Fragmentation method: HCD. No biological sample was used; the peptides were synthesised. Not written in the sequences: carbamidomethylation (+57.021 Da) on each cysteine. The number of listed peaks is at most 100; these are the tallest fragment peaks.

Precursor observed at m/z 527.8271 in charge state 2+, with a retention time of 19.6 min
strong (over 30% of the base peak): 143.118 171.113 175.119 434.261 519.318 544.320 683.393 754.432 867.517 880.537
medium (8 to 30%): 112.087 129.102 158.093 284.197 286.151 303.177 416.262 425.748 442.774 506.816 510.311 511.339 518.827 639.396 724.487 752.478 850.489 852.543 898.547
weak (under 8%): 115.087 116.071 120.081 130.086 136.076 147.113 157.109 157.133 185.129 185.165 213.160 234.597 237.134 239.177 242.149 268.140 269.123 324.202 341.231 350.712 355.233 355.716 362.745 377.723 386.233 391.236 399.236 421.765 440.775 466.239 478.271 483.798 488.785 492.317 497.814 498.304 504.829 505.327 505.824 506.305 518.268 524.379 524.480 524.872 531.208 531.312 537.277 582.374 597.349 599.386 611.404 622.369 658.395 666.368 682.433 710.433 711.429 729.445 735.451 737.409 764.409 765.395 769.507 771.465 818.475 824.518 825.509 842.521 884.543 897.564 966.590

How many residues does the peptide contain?
9 residues long.

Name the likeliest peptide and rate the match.
* AVLARQLQR 0.99

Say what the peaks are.
175.12 -> y1+, 303.18 -> y2+, 416.26 -> y3+, 544.32 -> y4+, 350.71 -> y5++, 771.47 -> y6+, 386.23 -> y6++, 884.54 -> y7+, 442.77 -> y7++, 492.32 -> y8++, 171.11 -> b2+, 284.20 -> b3+, 355.23 -> b4+, 511.34 -> b5+, 639.40 -> b6+, 752.48 -> b7+, 880.54 -> b8+, 440.78 -> b8++, 157.11 -> y1-H2O+, 158.09 -> y1-NH3+, 286.15 -> y2-NH3+, 399.24 -> y3-NH3+, 683.39 -> y5-NH3+, 754.43 -> y6-NH3+, 377.72 -> y6-NH3++, 867.52 -> y7-NH3+, 434.26 -> y7-NH3++, 966.59 -> y8-NH3+, 483.80 -> y8-NH3++, 622.37 -> b6-NH3+, 735.45 -> b7-NH3+, 143.12 -> a2+, 611.40 -> a6+, 724.49 -> a7+, 852.54 -> a8+, 518.83 -> precursor-H2O++, 519.32 -> precursor-NH3++, 157.13 -> LA-CO internal, 185.13 -> LA internal, 185.17 -> VL-CO internal, 213.16 -> VL internal, 242.15 -> QL internal, 341.23 -> LAR internal, 112.09 -> Imm-R-NH3